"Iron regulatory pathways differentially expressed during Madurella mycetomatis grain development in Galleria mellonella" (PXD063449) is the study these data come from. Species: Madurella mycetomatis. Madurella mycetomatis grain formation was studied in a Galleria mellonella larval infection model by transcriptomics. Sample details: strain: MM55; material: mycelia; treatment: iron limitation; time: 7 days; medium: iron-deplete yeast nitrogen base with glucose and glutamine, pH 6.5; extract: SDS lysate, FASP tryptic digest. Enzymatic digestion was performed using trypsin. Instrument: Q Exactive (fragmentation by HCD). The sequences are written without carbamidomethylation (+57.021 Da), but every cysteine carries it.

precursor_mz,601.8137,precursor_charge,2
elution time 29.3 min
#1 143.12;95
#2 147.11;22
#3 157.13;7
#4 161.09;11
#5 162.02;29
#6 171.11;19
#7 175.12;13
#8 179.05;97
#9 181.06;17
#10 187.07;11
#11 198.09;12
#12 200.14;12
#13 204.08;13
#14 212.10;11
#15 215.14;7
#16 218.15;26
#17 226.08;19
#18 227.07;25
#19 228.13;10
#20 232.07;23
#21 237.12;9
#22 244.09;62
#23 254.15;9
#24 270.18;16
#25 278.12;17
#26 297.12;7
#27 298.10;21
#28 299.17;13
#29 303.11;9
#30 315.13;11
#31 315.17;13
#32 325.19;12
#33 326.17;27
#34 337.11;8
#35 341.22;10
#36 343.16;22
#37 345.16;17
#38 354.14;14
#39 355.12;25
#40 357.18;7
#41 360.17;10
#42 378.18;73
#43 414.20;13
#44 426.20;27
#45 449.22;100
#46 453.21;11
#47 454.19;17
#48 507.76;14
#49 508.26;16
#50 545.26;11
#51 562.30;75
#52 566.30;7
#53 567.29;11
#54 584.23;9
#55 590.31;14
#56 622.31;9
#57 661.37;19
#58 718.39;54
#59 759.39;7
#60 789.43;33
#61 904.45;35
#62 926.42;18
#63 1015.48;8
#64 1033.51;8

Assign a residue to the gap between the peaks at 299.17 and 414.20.
The gap is 115.03, which matches aspartate (D), residue mass 115.03.

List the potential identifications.
* GIQDAGVIACAK - very high, 99%

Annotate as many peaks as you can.
143.12 a2, 147.11 y1, 171.11 b2, 187.07 internal-DA, 200.14 y2-H2O, 204.08 internal-AC-CO, 218.15 y2, 228.13 internal-AGV, 232.07 internal-AC, 244.09 internal-QD, 270.18 internal-GVI, 299.17 b3, 303.11 internal-ACA, 315.13 internal-QDA, 341.22 internal-AGVI, 343.16 internal-DAGV, 345.16 internal-IAC, 357.18 internal-IQD, 360.17 y3-H2O, 378.18 y3, 414.20 b4, 449.22 y4, 507.76 y10-H2O++, 508.26 y10-H2O++ iso1, 562.30 y5, 661.37 y6, 718.39 y7, 789.43 y8, 904.45 y9, 1015.48 y10-NH3

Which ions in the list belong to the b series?
b2, b3 and b4.

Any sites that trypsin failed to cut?
None.